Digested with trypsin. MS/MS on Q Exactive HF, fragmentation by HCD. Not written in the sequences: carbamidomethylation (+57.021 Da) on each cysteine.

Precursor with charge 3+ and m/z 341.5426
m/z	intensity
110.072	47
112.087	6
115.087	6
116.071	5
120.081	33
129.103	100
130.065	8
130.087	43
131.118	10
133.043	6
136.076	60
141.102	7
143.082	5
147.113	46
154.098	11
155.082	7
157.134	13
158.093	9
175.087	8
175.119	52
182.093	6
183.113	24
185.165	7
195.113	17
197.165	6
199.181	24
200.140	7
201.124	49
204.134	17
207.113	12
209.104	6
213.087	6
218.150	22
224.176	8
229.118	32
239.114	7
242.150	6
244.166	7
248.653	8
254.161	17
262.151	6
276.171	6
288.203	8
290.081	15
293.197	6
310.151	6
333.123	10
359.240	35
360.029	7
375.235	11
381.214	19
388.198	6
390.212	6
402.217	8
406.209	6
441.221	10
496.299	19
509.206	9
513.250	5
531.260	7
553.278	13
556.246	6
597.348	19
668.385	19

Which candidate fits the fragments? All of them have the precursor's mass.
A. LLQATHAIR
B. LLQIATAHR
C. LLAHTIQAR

A
In terms of matched b and y ions, the counts are 7 for A, 2 for B and 1 for C.

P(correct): 99%
Marked peaks: 175.119 y1 | 288.203 y2 | 359.240 y3 | 496.299 y4 | 248.653 y4++ | 597.348 y5 | 668.385 y6 | 158.093 y1-NH3 | 390.212 y7-NH3++ | 199.181 a2 | 310.151 int. ATH | 110.072 imm H | 112.087 imm R-NH3